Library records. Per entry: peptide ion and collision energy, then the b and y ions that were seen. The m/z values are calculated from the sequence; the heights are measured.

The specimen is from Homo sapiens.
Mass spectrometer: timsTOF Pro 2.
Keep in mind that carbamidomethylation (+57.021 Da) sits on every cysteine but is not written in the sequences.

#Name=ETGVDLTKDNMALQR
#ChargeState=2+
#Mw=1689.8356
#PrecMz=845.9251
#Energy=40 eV
#m/e,I,Annotation
288.119,98,b3
387.187,20,b4
416.262,20,y3
502.214,56,b5
615.298,50,b6
618.339,42,y5
732.382,54,y6
844.441,82,b8
847.409,92,y7
959.468,76,b9
975.504,52,y8
1073.511,44,b10
1076.552,74,y9
1189.636,92,y10
1304.663,100,y11
1403.731,20,y12

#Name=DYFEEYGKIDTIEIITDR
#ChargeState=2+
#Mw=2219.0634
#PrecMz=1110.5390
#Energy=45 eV
#m/e,I,Annotation
279.098,100,b2
555.209,51,b4
684.251,63,b5
960.536,16,y8
1145.515,16,b9
1188.647,36,y10
1316.742,37,y11
1373.763,13,y12

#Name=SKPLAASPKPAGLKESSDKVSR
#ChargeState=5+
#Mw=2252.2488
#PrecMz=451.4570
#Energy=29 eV
#m/e,I,Annotation
262.151,64,y2
361.219,64,y3
376.719,100,b8++
454.228,34,y8++
489.293,38,b10++
489.314,99,y4
518.275,59,y9++
524.811,18,b11++
574.817,61,y10++
603.328,78,y11++
604.341,58,y5
673.911,69,b14++
687.373,41,y13++
691.373,15,y6
738.433,14,b15++
778.405,31,y7
907.448,39,y8
1035.543,15,y9
1148.627,61,y10
1205.648,62,y11
1373.738,93,y13